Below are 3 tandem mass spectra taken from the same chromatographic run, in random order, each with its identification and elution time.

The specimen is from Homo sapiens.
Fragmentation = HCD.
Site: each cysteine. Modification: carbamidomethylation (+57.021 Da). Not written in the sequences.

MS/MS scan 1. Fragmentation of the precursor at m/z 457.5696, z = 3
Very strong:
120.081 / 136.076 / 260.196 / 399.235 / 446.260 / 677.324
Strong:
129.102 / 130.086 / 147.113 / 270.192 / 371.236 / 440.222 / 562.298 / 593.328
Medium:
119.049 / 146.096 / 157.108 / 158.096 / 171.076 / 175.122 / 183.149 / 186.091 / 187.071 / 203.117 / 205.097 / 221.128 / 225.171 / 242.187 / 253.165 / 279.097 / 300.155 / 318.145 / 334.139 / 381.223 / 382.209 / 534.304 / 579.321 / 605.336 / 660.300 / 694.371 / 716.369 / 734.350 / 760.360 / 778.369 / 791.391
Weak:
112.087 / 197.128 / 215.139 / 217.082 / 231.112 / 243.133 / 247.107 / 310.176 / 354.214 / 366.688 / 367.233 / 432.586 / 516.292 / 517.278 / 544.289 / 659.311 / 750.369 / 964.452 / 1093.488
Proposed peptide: RIEYDTFGELK
Estimated confidence: very strong, 99%
Peak identities: 399.235: b3; 446.260: y4; 677.324: b5; 120.081: Imm-F; 260.196: y2; 136.076: Imm-Y; 129.102: y1-H2O; 593.328: y5; 562.298: b4; 147.113: y1; 371.236: a3; 270.192: b2; 130.086: y1-NH3; 760.360: b6-H2O; 534.304: a4; 334.139: int FGE; 778.369: b6; 279.097: int YD; 694.371: y6; 242.187: y2-H2O; 381.223: b3-H2O; 187.071: int GE; 205.097: int FG; 660.300: b5-NH3; 382.209: b3-NH3; 300.155: int GEL; 791.391: y7-H2O; 253.165: b2-NH3; 243.133: int IE; 112.087: Imm-R-NH3; 1093.488: b9-H2O; 544.289: b4-H2O; 217.082: int DT; 964.452: b8-H2O; 215.139: int IE-CO; 659.311: b5-H2O
Elution time: 34.5 minutes

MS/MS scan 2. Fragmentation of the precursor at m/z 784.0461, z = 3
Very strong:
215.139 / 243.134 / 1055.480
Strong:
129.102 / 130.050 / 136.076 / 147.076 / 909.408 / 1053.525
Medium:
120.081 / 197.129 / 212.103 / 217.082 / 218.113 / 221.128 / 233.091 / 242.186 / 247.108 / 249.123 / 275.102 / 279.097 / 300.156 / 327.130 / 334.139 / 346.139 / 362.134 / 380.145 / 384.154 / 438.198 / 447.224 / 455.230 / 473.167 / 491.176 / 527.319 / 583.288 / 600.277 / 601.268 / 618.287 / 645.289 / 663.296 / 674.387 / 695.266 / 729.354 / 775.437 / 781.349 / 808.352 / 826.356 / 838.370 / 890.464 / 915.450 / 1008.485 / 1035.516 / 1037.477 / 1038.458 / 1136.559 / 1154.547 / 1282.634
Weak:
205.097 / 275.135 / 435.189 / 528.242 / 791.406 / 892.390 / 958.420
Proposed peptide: IEYDTFGELKVPNDKYYGAQ
Estimated confidence: very strong, 99%
Peak identities: 215.139: a2; 1055.480: y9; 243.134: b2; 136.076: Imm-Y; 147.076: y1; 130.050: y1-NH3; 781.349: int PNDKYY; 618.287: int PNDKY; 455.230: int KYY; 438.198: y4; 1154.547: y10; 279.097: int YD; 362.134: int YDT-H2O; 120.081: Imm-F; 242.186: int LK; 221.128: int TF-CO; 380.145: int YDT; 327.130: int PND; 601.268: y5; 334.139: int FGE; 729.354: y6; 197.129: int VP; 1038.458: y9-NH3; 218.113: y2; 1037.477: y9-H2O; 300.156: int GEL; 249.123: int TF; 1282.634: y11; 217.082: int DT; 212.103: int PN; 447.224: int FGEL; 384.154: int YYG; 826.356: b7; 808.352: b7-H2O; 915.450: y16 2+; 958.420: y8; 528.242: y9 2+; 205.097: int FG; 275.135: y3; 435.189: int TFGE; 791.406: y14 2+
Elution time: 39.7 minutes

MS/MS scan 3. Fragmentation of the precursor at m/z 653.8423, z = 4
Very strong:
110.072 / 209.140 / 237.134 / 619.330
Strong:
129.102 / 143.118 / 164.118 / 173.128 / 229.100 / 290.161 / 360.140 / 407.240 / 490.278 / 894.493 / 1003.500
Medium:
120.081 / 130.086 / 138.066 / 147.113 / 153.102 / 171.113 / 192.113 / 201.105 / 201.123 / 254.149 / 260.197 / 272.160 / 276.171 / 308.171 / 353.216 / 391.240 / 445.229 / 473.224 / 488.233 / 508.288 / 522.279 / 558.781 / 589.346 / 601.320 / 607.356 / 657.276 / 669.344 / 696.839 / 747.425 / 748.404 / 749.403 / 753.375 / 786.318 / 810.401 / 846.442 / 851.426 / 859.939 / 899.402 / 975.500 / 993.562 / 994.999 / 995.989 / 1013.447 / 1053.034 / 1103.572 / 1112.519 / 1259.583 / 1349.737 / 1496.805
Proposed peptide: HVAVTVGGSNGHFELNVFKPMMIK
Estimated confidence: very strong, 99%
Peak identities: 209.140: a2; 237.134: b2; 619.330: y5; 110.072: Imm-H; 129.102: y1-H2O; 290.161: b3-H2O; 360.140: int PMM; 229.100: int PM; 1003.500: y18 2+; 894.493: y7; 173.128: int VT-CO; 490.278: b5-H2O; 143.118: int VA-CO; 407.240: b4; 147.113: y1; 810.401: b16 2+; 254.149: int AVT-H2O; 120.081: Imm-F; 130.086: y1-NH3; 508.288: b5; 473.224: int PMMI; 747.425: y6; 171.113: int VA; 994.999: y18-NH3 2+; 696.839: b14 2+; 308.171: b3; 859.939: b17 2+; 272.160: int AVT; 391.240: y3; 201.105: int PM-CO; 201.123: int VT; 607.356: b6; 488.233: int KPMM; 260.197: y2; 1053.034: y19 2+; 753.375: b15 2+; 1103.572: y20 2+; 669.344: y18 3+; 993.562: y8; 558.781: b12 2+; 276.171: int FK; 522.279: y4; 1496.805: y12; 589.346: b6-H2O; 851.426: b17-NH3 2+; 1349.737: y11
Elution time: 43.5 minutes